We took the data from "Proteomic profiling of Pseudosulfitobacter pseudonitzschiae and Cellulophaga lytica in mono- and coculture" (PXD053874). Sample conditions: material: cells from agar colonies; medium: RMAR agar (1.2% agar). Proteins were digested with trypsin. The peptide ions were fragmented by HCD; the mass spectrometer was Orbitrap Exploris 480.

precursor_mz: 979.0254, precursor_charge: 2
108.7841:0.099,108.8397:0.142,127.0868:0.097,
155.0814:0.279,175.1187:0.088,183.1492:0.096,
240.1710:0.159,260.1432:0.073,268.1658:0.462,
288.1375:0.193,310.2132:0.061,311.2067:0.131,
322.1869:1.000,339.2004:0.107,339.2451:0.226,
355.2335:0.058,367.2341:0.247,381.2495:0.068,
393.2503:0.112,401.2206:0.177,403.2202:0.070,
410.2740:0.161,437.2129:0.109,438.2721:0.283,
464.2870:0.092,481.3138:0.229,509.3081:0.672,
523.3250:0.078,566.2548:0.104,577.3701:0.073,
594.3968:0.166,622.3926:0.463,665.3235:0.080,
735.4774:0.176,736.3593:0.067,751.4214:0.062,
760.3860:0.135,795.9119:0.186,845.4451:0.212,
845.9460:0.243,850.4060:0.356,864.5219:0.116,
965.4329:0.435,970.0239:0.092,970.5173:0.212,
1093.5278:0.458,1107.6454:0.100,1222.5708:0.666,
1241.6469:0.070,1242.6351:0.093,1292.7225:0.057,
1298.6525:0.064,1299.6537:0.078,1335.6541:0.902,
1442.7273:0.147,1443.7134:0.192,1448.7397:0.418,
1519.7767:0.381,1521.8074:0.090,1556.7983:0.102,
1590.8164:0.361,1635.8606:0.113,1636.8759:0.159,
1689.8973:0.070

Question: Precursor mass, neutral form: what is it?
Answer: 1956.036 Da; that is (m/z − 1.00728) times 2.

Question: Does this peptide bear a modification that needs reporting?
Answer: No.

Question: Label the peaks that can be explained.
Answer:
| m/z | ion |
|---|---|
| 322.1869 | y2 |
| 1335.6541 | y11 |
| 509.3081 | b6 |
| 1222.5708 | y10 |
| 622.3926 | b7 |
| 268.1658 | b3 |
| 1093.5278 | y9 |
| 965.4329 | y8 |
| 1448.7397 | y12 |
| 1519.7767 | y13 |
| 1590.8164 | y14 |
| 850.4060 | y7 |
| 438.2721 | b5 |
| 155.0814 | b2 |
| 367.2341 | b4 |
| 845.9460 | y15²⁺+i |
| 481.3138 | a6 |
| 845.4451 | y15²⁺ |
| 970.5173 | p-NH3²⁺ |
| 795.9119 | y14²⁺ |
| 735.4774 | b8 |
| 594.3968 | a7 |
| 410.2740 | a5 |
| 240.1710 | a3 |
| 1636.8759 | b16+i |
| 760.3860 | y13²⁺ |
| 864.5219 | b9 |
| 1635.8606 | b16 |
| 437.2129 | y3 |
| 566.2548 | y4 |
| 1107.6454 | b11 |
| 127.0868 | a2 |
| 970.0239 | p-H2O²⁺ |
| 175.1187 | y1 |
| 665.3235 | y5 |
| 381.2495 | internal-PIVA |
| 736.3593 | y6 |
| 310.2132 | internal-PIV |
| 355.2335 | internal-IVAA |
| 1292.7225 | b13 |

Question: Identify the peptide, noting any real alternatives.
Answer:
  GPIVAAILEKDNAVEDFR, probability 0.99

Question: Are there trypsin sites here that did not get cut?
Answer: 1, namely after K10.

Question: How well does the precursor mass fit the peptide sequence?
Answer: Theory gives m/z 979.0231; the error is then +2.4 ppm.

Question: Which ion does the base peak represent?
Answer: The ion observed at m/z 322.1869 is y2. It represents the last 2 residues (FR), charge 1+.